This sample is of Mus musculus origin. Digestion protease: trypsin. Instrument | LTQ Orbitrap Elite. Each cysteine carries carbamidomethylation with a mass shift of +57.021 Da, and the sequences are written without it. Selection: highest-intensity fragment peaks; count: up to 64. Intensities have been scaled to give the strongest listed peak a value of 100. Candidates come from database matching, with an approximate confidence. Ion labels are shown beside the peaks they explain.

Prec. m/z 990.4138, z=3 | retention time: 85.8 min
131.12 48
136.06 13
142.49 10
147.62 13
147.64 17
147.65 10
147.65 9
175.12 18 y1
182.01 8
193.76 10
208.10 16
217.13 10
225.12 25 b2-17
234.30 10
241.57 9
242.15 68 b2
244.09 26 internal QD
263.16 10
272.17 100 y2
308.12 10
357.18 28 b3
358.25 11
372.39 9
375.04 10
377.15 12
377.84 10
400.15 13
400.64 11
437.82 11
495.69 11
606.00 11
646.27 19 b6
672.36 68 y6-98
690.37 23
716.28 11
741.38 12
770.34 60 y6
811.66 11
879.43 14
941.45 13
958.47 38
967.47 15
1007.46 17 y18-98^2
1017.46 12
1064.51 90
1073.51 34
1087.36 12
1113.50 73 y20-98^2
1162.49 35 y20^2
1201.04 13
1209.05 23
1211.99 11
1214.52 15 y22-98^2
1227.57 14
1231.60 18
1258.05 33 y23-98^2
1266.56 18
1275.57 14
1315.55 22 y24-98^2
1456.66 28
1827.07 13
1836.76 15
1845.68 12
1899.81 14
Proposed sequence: LQDSSDPDTGSEEEVSSRLS[Phospho]PPHS[Phospho]PR - 0.65 or LQDSSDPDTGSEEEVSS[Phospho]RLSPPHS[Phospho]PR - 0.05 or LQDSSDPDTGSEEEVS[Phospho]SRLSPPHS[Phospho]PR - 0.05 or LQDSSDPDTGS[Phospho]EEEVSSRLSPPHS[Phospho]PR - 0.05 or something unlisted - 0.20
Source protein: Rho guanine nucleotide exchange factor 2 (Arhgef2, Q60875); Taxon: Mus musculus; Observed mass: 2968.220 Da